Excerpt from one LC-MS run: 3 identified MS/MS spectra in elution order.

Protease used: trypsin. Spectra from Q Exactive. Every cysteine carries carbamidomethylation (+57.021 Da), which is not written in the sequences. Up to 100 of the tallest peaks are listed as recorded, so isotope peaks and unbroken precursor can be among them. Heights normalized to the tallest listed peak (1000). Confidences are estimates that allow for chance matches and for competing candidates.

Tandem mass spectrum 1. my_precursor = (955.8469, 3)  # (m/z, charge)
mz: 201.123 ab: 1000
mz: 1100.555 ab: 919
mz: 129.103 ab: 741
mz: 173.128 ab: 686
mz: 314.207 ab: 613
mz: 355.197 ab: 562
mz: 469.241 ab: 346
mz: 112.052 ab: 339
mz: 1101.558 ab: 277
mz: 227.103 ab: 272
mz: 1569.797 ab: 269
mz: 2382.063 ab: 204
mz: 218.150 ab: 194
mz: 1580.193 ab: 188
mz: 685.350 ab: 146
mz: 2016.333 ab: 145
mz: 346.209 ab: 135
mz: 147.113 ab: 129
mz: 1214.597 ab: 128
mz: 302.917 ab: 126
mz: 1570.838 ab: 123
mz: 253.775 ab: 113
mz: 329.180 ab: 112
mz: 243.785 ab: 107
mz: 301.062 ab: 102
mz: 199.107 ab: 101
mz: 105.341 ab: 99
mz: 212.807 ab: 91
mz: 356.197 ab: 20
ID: SLLLSVKDDGVGIPEKNPNLSDEVQAK (highly likely)
Peaks accounted for: y1-H2O at 129.10; y1 at 147.11; a2 at 173.13; int(PE-CO) at 199.11; b2 at 201.12; y2 at 218.15; int(PE) at 227.10; b3 at 314.21; y3-NH3 at 329.18; y3 at 346.21; int(PEK) at 355.20; int(PEK) isotope at 356.20; int(PEKN) at 469.24; y10 at 1100.56; y10 isotope at 1101.56; y11 at 1214.60

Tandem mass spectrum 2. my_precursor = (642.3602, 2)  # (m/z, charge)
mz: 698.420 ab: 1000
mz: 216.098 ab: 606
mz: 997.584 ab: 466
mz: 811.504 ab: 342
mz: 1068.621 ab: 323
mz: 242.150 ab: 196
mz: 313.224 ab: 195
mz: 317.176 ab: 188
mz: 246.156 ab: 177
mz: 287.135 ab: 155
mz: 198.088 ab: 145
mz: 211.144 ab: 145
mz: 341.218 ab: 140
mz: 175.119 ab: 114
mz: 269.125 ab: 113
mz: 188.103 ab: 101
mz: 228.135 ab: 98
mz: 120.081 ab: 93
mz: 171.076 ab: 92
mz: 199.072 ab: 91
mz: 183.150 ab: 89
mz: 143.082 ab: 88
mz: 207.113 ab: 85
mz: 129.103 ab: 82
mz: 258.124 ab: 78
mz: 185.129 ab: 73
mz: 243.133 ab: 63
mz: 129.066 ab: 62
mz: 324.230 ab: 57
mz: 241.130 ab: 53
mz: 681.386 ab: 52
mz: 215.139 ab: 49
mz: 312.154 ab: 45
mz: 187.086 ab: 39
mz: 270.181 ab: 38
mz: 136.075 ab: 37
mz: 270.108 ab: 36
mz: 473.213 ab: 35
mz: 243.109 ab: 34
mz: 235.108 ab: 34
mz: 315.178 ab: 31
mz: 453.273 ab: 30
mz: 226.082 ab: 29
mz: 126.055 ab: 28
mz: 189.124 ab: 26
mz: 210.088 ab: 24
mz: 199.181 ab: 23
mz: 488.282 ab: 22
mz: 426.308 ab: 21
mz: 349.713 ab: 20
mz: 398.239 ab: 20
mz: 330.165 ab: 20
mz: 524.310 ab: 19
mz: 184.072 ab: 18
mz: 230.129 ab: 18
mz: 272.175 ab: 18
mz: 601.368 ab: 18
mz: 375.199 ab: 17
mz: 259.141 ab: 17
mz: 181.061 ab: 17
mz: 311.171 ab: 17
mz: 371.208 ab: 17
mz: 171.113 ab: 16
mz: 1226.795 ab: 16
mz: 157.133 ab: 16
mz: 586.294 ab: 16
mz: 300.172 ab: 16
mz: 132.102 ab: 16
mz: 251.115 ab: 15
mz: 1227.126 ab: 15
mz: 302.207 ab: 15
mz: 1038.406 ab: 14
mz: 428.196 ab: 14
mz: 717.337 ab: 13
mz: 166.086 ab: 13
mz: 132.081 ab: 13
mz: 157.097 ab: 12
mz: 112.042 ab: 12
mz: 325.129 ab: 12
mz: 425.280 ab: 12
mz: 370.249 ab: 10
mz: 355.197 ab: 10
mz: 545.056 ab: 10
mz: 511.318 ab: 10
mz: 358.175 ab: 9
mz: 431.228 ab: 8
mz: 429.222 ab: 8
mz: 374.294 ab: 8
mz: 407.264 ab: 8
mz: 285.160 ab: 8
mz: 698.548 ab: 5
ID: NTAWLPLIEAR (almost certain)
Peaks accounted for: y1 at 175.12; int(LP-CO) at 183.15; a2 at 188.10; b2-H2O at 198.09; b2-NH3 at 199.07; int(LP) at 211.14; int(IE-CO) at 215.14; b2 at 216.10; int(AW-CO) at 230.13; int(IE) at 243.13; y2 at 246.16; int(AW) at 258.12; a3 at 259.14; b3-H2O at 269.13; b3-NH3 at 270.11; int(WL-CO) at 272.18; b3 at 287.14; int(WL) at 300.17; int(LPL) at 324.23; y6++ at 349.71; y3-NH3 at 358.18; int(AWL) at 371.21; y3 at 375.20; int(PLIE) at 453.27; b4 at 473.21; y4 at 488.28; int(PLIEA) at 524.31; b5 at 586.29; y5 at 601.37; y6 at 698.42; y7 at 811.50; y8 at 997.58; y9 at 1068.62

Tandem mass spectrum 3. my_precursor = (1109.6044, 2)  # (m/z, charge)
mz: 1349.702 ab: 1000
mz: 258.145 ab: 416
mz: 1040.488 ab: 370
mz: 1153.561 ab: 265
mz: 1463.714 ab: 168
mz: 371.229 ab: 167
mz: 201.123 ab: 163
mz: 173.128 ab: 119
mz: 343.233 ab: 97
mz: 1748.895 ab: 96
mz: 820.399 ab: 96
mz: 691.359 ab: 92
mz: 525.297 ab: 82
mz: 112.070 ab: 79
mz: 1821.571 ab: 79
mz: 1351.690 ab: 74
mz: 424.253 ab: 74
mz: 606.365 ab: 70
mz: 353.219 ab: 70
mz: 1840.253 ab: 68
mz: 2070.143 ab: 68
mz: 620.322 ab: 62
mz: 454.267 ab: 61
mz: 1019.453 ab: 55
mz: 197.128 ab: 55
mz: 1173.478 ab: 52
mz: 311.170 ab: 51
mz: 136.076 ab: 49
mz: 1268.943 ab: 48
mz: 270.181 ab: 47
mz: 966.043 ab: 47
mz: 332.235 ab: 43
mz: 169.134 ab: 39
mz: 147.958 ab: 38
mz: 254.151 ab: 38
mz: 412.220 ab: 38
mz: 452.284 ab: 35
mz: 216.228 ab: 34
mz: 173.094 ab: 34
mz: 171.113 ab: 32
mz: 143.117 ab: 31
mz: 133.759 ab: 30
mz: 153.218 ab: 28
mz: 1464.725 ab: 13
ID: SIGLVTALNPVIGYEASSDIAK (almost certain)
Peaks accounted for: Imm-Y at 136.08; int(IG-CO) at 143.12; int(PV-CO) at 169.13; int(IG) at 171.11; a2 at 173.13; int(PV) at 197.13; b2 at 201.12; b3 at 258.15; int(GLV) at 270.18; int(NPV) at 311.17; a4 at 343.23; b4-H2O at 353.22; b4 at 371.23; int(LNPV) at 424.25; b5-H2O at 452.28; y6 at 620.32; y7 at 691.36; y8 at 820.40; y10 at 1040.49; y11 at 1153.56; y13 at 1349.70; y14 at 1463.71; y14 isotope at 1464.73; y17 at 1748.90